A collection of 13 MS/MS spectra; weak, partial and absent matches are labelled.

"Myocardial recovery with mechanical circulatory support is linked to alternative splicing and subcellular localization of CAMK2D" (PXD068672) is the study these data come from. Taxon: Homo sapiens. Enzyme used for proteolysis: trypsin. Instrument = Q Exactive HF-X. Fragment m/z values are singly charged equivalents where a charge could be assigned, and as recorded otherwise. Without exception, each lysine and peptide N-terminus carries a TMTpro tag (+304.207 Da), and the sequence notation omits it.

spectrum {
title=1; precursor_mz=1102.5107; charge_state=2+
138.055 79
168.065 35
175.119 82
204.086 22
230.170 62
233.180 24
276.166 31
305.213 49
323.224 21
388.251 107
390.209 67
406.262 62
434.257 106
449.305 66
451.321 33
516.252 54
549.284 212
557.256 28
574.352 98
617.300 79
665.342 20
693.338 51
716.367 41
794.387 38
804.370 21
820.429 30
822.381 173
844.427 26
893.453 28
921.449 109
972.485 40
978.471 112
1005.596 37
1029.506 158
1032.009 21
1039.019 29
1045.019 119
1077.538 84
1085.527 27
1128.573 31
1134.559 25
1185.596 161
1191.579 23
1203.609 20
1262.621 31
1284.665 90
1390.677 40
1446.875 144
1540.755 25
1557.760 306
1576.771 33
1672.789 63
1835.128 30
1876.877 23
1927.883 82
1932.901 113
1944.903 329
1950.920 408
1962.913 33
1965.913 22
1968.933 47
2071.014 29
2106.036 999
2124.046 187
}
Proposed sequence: EDGSEVGVGGAQVTGS[Phospho]NTR (confidence 0.95) / EDGSEVGVGGAQVT[Phospho]GSNTR (confidence 0.05)
Modified residues: phosphorylation on S16
Molecular formula: C79[13C]7H144N25[15N]2O38P
Precursor error: -0.5 ppm
Ions assigned under the best match: 175.119 [y1]; 276.166 [y2]; 390.209 [y3]; 434.257 [b1]; 549.284 [b2]; 693.338 [b4]; 822.381 [b5]; 921.449 [b6]; 978.471 [b7]; 1077.538 [b8]; 1134.559 [b9]; 1191.579 [b10]; 1262.621 [b11]; 1390.677 [b12]; 516.252 [y5-H3PO4]; 617.300 [y6-H3PO4]; 716.367 [y7-H3PO4]; 844.427 [y8-H3PO4]; 972.485 [y10-H3PO4]; 1029.506 [y11-H3PO4]; 1128.573 [y12-H3PO4]; 1185.596 [y13-H3PO4]; 1284.665 [y14-H3PO4]; 1557.760 [y17-H3PO4]; 1672.789 [y18-H3PO4]; 804.370 [b5-H2O]; 406.262 [a1]; 665.342 [a4]; 794.387 [a5]; 893.453 [a6]; 305.213 [whole tag]

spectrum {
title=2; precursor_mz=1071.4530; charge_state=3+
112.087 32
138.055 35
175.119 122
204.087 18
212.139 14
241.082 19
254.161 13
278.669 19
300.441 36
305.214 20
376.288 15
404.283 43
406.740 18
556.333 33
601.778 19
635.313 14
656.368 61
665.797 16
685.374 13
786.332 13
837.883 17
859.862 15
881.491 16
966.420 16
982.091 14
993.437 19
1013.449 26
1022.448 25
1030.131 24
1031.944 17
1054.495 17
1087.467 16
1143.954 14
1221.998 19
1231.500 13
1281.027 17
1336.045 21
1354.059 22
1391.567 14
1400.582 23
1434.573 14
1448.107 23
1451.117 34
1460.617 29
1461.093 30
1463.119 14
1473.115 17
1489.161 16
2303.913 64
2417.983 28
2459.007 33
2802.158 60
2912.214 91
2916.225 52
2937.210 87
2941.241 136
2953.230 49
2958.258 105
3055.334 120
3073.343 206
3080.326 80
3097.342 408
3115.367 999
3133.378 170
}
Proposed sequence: VHDRS[Phospho]EEEEEEEEEEEEEQPRR (confidence 0.90)
Modified residues: phosphorylation on S5
Molecular formula: C119[13C]7H196N35[15N]2O59P
Precursor error: -0.5 ppm
Ions assigned: 175.119 [y1]; 556.333 [y4]; 278.669 [y4^2]; 685.374 [y5]; 665.797 [y10^2]; 404.283 [b1]; 656.368 [b3]; 406.740 [b4^2]; 1054.495 [y8-H2O]; 786.332 [y12-NH3^2]; 2459.007 [y19-H3PO4]; 881.491 [b5-H3PO4]; 376.288 [a1]; 112.087 [imm. R-NH3]; 305.214 [whole tag]

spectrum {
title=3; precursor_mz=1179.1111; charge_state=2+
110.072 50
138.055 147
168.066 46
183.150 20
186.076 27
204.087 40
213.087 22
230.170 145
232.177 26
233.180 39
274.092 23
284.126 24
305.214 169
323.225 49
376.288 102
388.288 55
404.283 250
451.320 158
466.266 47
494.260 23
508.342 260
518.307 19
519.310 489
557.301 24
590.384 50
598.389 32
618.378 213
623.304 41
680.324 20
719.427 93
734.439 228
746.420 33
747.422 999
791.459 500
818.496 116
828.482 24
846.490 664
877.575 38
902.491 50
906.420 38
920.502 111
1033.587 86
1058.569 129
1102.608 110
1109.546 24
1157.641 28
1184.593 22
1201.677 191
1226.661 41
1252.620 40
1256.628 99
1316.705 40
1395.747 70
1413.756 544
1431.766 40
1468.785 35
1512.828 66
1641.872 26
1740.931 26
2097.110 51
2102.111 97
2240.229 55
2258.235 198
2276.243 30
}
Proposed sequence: VDVEVPDVS[Phospho]LEGPEGK (confidence 0.99)
Modified residues: phosphorylation on S9
Molecular formula: C88[13C]14H168N19[15N]4O37P
Precursor error: +0.7 ppm
Ions assigned: 451.320 [y1]; 508.342 [y2]; 734.439 [y4]; 791.459 [y5]; 920.502 [y6]; 1033.587 [y7]; 404.283 [b1]; 519.310 [b2]; 618.378 [b3]; 747.422 [b4]; 846.490 [b5]; 1058.569 [b7]; 1157.641 [b8]; 902.491 [y6-H2O]; 1102.608 [y8-H3PO4]; 1201.677 [y9-H3PO4]; 1316.705 [y10-H3PO4]; 1413.756 [y11-H3PO4]; 1512.828 [y12-H3PO4]; 1641.872 [y13-H3PO4]; 1740.931 [y14-H3PO4]; 828.482 [b5-H2O]; 1226.661 [b9-H3PO4]; 1468.785 [b11-H3PO4]; 376.288 [a1]; 590.384 [a3]; 719.427 [a4]; 818.496 [a5]; 213.087 [int PD]; 284.126 [int EGP]; 305.214 [whole tag]

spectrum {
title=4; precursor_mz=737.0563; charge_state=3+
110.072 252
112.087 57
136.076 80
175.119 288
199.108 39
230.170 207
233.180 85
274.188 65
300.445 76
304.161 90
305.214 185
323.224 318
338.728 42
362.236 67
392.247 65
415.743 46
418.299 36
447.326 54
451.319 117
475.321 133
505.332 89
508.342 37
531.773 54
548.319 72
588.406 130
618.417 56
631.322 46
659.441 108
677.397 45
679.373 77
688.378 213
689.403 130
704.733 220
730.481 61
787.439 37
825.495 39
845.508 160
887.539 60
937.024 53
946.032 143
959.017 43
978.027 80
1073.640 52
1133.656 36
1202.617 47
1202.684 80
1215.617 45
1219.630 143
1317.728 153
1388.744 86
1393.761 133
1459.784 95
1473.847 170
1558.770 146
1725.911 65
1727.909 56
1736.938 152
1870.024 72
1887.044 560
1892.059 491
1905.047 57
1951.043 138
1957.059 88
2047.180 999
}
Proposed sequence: GILAADESVGS[Phospho]M[Oxidation]AKR (confidence 0.55) / GILAADES[Phospho]VGSM[Oxidation]AKR (confidence 0.35)
Ions assigned under the best match: 175.119 [y1]; 825.495 [y4]; 362.236 [b1]; 475.321 [b2]; 588.406 [b3]; 659.441 [b4]; 730.481 [b5]; 845.508 [b6]; 447.326 [a2]; 112.087 [imm. R-NH3]; 305.214 [whole tag]

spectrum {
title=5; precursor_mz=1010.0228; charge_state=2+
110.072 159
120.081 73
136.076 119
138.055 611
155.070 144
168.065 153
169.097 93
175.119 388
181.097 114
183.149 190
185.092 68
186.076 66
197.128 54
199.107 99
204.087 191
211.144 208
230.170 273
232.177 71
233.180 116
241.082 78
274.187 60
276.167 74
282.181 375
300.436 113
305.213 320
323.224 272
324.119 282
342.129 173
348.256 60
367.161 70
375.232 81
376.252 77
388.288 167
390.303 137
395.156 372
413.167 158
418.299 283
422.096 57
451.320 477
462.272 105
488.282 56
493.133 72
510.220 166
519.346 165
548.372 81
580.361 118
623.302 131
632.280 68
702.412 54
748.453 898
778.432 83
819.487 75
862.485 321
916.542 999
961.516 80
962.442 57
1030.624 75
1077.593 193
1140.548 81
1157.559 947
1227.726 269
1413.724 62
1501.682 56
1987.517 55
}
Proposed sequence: LTVEDPVTVEY[Phospho]ITR (confidence 0.90)
Modified residues: phosphorylation on Y11
Molecular formula: C81[13C]7H145N18[15N]2O31P
Precursor error: +0.6 ppm
Ions assigned: 175.119 [y1]; 276.167 [y2]; 632.280 [y4]; 1157.559 [y9]; 418.299 [b1]; 519.346 [b2]; 862.485 [b5]; 390.303 [a1]; 324.119 [int EDP-H2O]; 342.129 [int EDP]; 136.076 [imm. Y]; 305.213 [whole tag]

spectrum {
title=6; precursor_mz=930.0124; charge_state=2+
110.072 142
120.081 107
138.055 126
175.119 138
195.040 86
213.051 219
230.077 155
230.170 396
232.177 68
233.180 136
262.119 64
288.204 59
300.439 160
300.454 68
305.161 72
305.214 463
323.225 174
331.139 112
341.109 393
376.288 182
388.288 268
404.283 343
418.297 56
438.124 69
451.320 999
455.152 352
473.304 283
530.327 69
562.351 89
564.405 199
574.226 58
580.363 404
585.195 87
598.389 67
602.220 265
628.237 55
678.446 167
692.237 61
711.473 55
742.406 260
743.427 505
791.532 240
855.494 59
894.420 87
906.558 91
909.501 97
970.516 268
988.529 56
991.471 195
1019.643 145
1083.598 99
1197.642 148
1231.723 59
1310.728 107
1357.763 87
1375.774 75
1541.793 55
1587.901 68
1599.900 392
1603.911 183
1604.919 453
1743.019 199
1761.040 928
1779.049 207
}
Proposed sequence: VS[Phospho]GPDLDLNLK (confidence 0.99)
Modified residues: phosphorylation on S2
Molecular formula: C67[13C]14H138N15[15N]4O27P
Precursor error: +0.2 ppm
Ions assigned: 451.320 [y1]; 564.405 [y2]; 678.446 [y3]; 791.532 [y4]; 906.558 [y5]; 1019.643 [y6]; 1231.723 [y8]; 404.283 [b1]; 1357.763 [y10-H3PO4]; 473.304 [b2-H3PO4]; 530.327 [b3-H3PO4]; 742.406 [b5-H3PO4]; 855.494 [b6-H3PO4]; 970.516 [b7-H3PO4]; 1083.598 [b8-H3PO4]; 1197.642 [b9-H3PO4]; 1310.728 [b10-H3PO4]; 376.288 [a1]; 305.214 [whole tag]

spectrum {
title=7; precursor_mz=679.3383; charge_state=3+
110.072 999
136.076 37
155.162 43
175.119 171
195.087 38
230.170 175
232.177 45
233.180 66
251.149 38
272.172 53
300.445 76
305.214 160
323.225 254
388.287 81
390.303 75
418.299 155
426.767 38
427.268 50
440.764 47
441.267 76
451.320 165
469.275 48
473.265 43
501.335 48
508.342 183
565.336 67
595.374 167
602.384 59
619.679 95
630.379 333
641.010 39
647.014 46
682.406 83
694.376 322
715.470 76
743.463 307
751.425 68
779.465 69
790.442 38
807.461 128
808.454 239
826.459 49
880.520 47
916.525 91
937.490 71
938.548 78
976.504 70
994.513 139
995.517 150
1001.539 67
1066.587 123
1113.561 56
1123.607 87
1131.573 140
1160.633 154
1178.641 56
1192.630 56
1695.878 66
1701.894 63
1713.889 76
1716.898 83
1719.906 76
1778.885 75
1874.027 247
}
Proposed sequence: LM[Oxidation]ELHGEGS[Phospho]SSGK (confidence 0.95)
Modified residues: oxidation on M2 and phosphorylation on S9
Molecular formula: C70[13C]14H141N18[15N]4O31PS
Precursor error: -0.6 ppm
Ions assigned: 451.320 [y1]; 508.342 [y2]; 595.374 [y3]; 682.406 [y4]; 418.299 [b1]; 565.336 [b2]; 694.376 [b3]; 807.461 [b4]; 1001.539 [b6]; 751.425 [y5-H3PO4]; 808.454 [y6-H3PO4]; 937.490 [y7-H3PO4]; 994.513 [y8-H3PO4]; 1131.573 [y9-H3PO4]; 501.335 [b2-CH4SO]; 630.379 [b3-CH4SO]; 743.463 [b4-CH4SO]; 880.520 [b5-CH4SO]; 1066.587 [b7-CH4SO]; 1123.607 [b8-CH4SO]; 390.303 [a1]; 779.465 [a4]; 195.087 [int HG]; 251.149 [int LH]; 110.072 [imm. H]; 305.214 [whole tag]; 995.517 [y8-H3PO4 isotope]

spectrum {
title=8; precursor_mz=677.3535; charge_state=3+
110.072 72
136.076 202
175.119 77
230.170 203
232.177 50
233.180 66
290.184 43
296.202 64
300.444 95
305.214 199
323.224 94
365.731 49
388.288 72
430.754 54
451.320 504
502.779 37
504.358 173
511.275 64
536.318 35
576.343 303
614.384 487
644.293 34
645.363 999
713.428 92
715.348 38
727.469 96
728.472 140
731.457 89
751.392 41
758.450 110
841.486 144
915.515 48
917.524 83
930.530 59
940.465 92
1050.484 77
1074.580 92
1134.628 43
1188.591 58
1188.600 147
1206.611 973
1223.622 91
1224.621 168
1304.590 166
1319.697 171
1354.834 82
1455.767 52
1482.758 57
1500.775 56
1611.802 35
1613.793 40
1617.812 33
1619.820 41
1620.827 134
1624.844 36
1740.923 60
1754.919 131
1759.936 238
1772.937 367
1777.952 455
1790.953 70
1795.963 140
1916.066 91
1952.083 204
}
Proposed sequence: RDSLTGSS[Phospho]DLYK (confidence 0.45) / RDS[Phospho]LTGSSDLYK (confidence 0.15) / RDSLT[Phospho]GSSDLYK (confidence 0.15) / RDSLTGS[Phospho]SDLYK (confidence 0.10)
Ions assigned under the best match: 451.320 [y1]; 614.384 [y2]; 727.469 [y3]; 576.343 [b2]; 645.363 [b3-H2O]; 758.450 [b4-H2O]; 136.076 [imm. Y]; 305.214 [whole tag]

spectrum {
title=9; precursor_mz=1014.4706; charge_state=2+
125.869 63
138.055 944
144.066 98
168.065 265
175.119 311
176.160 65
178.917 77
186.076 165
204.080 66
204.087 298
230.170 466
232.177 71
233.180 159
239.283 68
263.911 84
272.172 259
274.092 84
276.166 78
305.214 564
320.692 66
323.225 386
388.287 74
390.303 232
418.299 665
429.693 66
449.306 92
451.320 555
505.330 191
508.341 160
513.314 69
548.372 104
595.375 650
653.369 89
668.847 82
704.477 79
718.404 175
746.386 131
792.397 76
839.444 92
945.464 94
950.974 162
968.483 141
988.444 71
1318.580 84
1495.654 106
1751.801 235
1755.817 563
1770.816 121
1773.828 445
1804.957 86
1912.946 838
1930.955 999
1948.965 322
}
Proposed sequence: LSGSS[Phospho]EDEEDSGK (confidence 0.55) / LSGS[Phospho]SEDEEDSGK (confidence 0.45)
Ions assigned under the best match: 451.320 [y1]; 508.341 [y2]; 595.375 [y3]; 839.444 [y5]; 968.483 [y6]; 418.299 [b1]; 505.330 [b2]; 718.404 [b5-H3PO4]; 390.303 [a1]; 305.214 [whole tag]

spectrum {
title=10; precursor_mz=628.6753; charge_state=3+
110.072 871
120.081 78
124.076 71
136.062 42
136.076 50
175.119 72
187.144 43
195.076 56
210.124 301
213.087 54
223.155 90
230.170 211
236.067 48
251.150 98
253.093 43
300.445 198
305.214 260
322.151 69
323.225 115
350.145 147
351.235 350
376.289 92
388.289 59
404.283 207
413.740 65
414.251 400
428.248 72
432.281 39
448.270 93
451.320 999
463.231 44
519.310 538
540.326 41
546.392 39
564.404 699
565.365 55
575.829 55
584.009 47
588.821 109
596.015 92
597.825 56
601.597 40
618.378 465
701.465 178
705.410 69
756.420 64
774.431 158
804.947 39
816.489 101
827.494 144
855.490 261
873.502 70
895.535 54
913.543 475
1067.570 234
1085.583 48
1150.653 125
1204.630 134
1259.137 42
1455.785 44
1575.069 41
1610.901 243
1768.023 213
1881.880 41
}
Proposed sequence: VDVSS[Phospho]VPDHLK (confidence 0.98)
Modified residues: phosphorylation on S5
Molecular formula: C68[13C]14H137N16[15N]4O27P
Precursor error: -0.5 ppm
Ions assigned: 451.320 [y1]; 564.404 [y2]; 701.465 [y3]; 351.235 [y3^2]; 816.489 [y4]; 913.543 [y5]; 404.283 [b1]; 519.310 [b2]; 618.378 [b3]; 705.410 [b4]; 546.392 [y2-H2O]; 895.535 [y5-H2O]; 448.270 [y5-H2O^2]; 774.431 [b5-H3PO4]; 873.502 [b6-H3PO4]; 1085.583 [b8-H3PO4]; 376.289 [a1]; 596.015 [prec-H3PO4^3]; 213.087 [int PD]; 223.155 [int HL-CO]; 251.150 [int HL]; 253.093 [int DH]; 350.145 [int PDH]; 463.231 [int PDHL]; 110.072 [imm. H]; 305.214 [whole tag]

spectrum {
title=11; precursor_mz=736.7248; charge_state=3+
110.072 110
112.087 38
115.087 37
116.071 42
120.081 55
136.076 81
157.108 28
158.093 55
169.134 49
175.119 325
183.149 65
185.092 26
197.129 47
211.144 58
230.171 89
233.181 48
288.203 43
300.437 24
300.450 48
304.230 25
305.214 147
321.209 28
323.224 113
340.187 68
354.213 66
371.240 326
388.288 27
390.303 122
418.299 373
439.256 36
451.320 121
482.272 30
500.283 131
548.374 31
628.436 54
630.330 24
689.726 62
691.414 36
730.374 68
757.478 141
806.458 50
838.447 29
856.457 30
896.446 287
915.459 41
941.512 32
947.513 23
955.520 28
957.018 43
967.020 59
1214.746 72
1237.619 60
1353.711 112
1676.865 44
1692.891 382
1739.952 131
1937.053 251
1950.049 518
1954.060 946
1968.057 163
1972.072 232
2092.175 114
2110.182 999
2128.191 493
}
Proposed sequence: LPLEVTTRPS[Phospho]TEEPVR (confidence 0.98)
Modified residues: phosphorylation on S10
Molecular formula: C87[13C]7H160N23[15N]2O33P
Precursor error: +0.1 ppm
Ions assigned: 175.119 [y1]; 371.240 [y3]; 500.283 [y4]; 730.374 [y6]; 418.299 [b1]; 628.436 [b3]; 757.478 [b4]; 1214.746 [b8]; 157.108 [y1-H2O]; 158.093 [y1-NH3]; 354.213 [y3-NH3]; 482.272 [y4-H2O]; 896.446 [y8-H3PO4]; 1353.711 [y12-H3PO4]; 1692.891 [y15-H3PO4]; 1739.952 [b13-H3PO4]; 390.303 [a1]; 340.187 [int PLE]; 439.256 [int PLEV]; 112.087 [imm. R-NH3]; 305.214 [whole tag]

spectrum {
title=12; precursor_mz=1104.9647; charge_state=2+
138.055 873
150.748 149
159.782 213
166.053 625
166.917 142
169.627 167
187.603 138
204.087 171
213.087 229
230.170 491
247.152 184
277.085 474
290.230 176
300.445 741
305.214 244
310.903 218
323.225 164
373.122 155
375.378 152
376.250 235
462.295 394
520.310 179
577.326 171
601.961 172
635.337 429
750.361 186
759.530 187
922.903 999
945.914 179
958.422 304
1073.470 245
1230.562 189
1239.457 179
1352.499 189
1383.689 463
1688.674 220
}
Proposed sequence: AKDDDDDDDDDAEM[Oxidation] (confidence 0.60) / anything else (confidence 0.40)
Ions assigned: 166.053 [y1]; 376.250 [b1]; 1383.689 [b7]; 277.085 [y2-H2O]; 305.214 [whole tag]

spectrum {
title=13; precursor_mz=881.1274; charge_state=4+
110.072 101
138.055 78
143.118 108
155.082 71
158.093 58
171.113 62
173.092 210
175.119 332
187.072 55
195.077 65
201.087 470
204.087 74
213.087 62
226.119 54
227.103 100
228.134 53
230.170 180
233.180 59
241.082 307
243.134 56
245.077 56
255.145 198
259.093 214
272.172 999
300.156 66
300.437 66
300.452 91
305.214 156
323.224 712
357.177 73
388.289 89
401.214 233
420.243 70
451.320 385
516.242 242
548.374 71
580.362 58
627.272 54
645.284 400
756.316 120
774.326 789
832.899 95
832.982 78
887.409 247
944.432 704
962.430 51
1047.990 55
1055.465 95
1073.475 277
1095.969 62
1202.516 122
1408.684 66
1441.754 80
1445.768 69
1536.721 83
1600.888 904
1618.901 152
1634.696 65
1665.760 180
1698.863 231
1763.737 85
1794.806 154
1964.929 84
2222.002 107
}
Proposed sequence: AEVGAPLS[Phospho]PDHSEEEEEEEEGLEEDEPR (confidence 0.80) / AEVGAPLSPDHS[Phospho]EEEEEEEEGLEEDEPR (confidence 0.10)
Ions assigned under the best match: 175.119 [y1]; 272.172 [y2]; 401.214 [y3]; 516.242 [y4]; 645.284 [y5]; 774.326 [y6]; 887.409 [y7]; 944.432 [y8]; 1073.475 [y9]; 1202.516 [y10]; 1095.969 [b17^2]; 158.093 [y1-NH3]; 255.145 [y2-NH3]; 627.272 [y5-H2O]; 756.316 [y6-H2O]; 1055.465 [y9-H2O]; 2222.002 [b18-H3PO4]; 143.118 [int GL-CO]; 171.113 [int GL]; 187.072 [int EG]; 213.087 [int PD]; 226.119 [int GAP]; 227.103 [int EP]; 228.134 [int VGA]; 241.082 [int EE-H2O]; 243.134 [int LE]; 245.077 [int ED]; 259.093 [int EE]; 300.156 [int EGL]; 357.177 [int EVGA]; 110.072 [imm. H]; 305.214 [whole tag]